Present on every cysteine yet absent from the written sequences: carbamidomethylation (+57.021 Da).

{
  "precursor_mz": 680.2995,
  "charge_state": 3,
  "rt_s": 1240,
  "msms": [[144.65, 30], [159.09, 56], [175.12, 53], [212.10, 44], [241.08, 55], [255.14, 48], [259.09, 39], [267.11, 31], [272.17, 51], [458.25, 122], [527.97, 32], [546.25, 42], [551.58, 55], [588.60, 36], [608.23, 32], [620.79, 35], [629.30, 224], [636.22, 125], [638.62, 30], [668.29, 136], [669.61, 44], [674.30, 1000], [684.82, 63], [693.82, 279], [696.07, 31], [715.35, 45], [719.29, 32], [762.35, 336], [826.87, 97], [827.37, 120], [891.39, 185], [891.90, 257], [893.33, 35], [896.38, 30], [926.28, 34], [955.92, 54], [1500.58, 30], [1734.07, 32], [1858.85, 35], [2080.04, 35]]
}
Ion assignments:
y1+ +R 175.12
y2+ +P 272.17
y3+ +W 458.25
y5+ +QE 715.35
y9++ 629.30
y10++ +E 693.82
y11++ +H 762.35
y12++ +E 826.87
y12+++ 551.58
y13++ +E 891.39
y14++ +E 955.92
y2-NH3+ 255.14
y6-NH3+ 827.37
y9-NH3++ 620.79
y10-H2O++ 684.82
b2-NH3+ 241.08
b5-NH3+ 636.22
b7-NH3+ 893.33
precursor-H2O+++ 674.30
internal EE 259.09
internal EH 267.11
imm W 159.09
y13++ iso1 891.90
Top candidate: QEEEHEQREEQEWPR
Probability: 0.99
Molecular formula: C84H123N27O33; Precursor error: -0.5 ppm; Explained intensity: 83%; Neutral mass: 2037.877 Da

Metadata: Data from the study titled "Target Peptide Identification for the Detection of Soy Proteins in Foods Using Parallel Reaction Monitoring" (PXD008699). Taxonomy: Glycine max. Conditions of this sample: material: seed (soy ingredient); extract: Tris-HCl urea DTT PVPP buffer, tryptic digest. Enzyme: trypsin. Instrument = Q Exactive; fragmentation = HCD.